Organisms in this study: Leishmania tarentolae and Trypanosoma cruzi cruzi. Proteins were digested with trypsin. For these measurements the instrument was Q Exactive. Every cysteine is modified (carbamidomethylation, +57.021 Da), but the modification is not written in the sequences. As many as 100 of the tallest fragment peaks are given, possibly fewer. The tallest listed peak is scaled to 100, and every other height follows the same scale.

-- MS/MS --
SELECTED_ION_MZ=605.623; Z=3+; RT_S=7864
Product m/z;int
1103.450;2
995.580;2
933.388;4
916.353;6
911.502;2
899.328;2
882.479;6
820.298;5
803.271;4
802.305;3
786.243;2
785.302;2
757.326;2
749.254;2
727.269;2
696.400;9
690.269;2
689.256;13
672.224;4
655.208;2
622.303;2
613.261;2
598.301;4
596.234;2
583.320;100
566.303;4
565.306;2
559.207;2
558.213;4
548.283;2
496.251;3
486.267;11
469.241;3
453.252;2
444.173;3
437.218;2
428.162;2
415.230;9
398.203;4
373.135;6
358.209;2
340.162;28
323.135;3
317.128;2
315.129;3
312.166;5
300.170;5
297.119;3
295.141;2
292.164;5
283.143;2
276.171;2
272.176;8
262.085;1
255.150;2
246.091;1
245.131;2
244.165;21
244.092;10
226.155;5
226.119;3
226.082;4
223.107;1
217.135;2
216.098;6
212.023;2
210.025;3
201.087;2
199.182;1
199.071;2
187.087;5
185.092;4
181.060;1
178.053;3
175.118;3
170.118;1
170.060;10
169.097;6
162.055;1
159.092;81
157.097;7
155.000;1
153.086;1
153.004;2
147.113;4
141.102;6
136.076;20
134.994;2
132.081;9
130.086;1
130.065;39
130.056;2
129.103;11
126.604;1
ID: NEEANMMLWIPAGNPK
Est. probability: 99%
Other contenders: none
Mods: none | Intensity explained: 68% | Protein: Uncharacterized protein (LtaPh_2005800, A0A640KL05) | Location: 95-110 | Observed mass: 1813.847 Da | Order not fixed by the main ion series: N1-E2
Explained peaks: y6 at 583.320 | imm. W at 159.092 | int PAGN at 340.162 | y2 at 244.165 | b6 at 689.256 | y5 at 486.267 | y1-H2O at 129.103 | b2 at 244.092 | y4 at 415.230 | y7 at 696.400 | int LW-CO at 272.176 | b8-NH3 at 916.353 | b3 at 373.135 | int PA-CO at 141.102 | int PA at 169.097 | a2 at 216.098 | y8 at 882.479 | y6 2+ at 292.164 | y2-H2O at 226.155 | int LW at 300.170 | b7 at 820.298 | b7-NH3 at 803.271 | b5 at 558.213 | b8 at 933.388 | b6-NH3 at 672.224 | y1 at 147.113 | b2-H2O at 226.082 | y4-NH3 at 398.203 | b4 at 444.173 | int PAG at 226.119 | int EAN at 315.129 | int EAN-H2O at 297.119 | y5-NH3 at 469.241 | y3 at 358.209 | int ANM at 317.128 | int ML-CO at 217.135 | int PAGNP at 437.218 | int EA at 201.087 | int ML at 245.131 | int NM at 246.091 | y1-NH3 at 130.086